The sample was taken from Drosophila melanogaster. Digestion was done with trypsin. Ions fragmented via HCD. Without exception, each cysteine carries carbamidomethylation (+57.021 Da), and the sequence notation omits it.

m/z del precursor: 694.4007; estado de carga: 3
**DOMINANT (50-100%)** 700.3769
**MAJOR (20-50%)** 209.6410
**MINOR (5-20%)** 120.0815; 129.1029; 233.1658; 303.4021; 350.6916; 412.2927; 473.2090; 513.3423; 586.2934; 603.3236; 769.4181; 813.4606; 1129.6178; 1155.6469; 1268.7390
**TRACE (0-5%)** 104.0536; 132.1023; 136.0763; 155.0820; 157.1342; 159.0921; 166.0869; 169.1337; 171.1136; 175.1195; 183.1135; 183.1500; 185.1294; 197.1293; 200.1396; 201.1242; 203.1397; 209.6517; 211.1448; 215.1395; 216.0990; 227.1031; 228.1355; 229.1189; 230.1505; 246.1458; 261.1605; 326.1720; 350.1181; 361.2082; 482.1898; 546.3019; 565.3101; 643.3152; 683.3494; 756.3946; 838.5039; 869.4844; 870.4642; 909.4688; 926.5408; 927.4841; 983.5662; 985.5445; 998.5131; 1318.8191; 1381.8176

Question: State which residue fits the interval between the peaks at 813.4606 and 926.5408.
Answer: The difference is 113.0802, which corresponds to leucine or isoleucine (L/I), residue mass 113.0841.

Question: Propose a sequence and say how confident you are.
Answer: TKLGLPEVM(ox)LGLLPGGGGTVR, probability 0.99

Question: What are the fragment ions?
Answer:
y8	700.38
y7	603.32
y8 2+	350.69
b5	513.34
y9	813.46
internal-KLGL	412.29
internal-PEVM(ox)	473.21
b12	1268.74
b11	1155.65
y7-NH3	586.29
y11	983.57
y1	175.12
y6	546.30
internal-LP-CO	183.15
internal-PE	227.10
y8-NH3	683.35
internal-EV	229.12
internal-PEV	326.17
b2	230.15
b13	1381.82
internal-LP	211.14
internal-PEVM(ox)LG	643.32
y10	926.54
internal-PG	155.08
internal-TV	201.12
internal-LG	171.11
b8	838.50
immonium M	104.05
internal-TV-H2O	183.11
internal-GGT	216.10
b9	985.54

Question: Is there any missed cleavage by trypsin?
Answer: Missed after K2; count 1.

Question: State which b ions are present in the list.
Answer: b2, b5, b8, b9, b11, b12 and b13.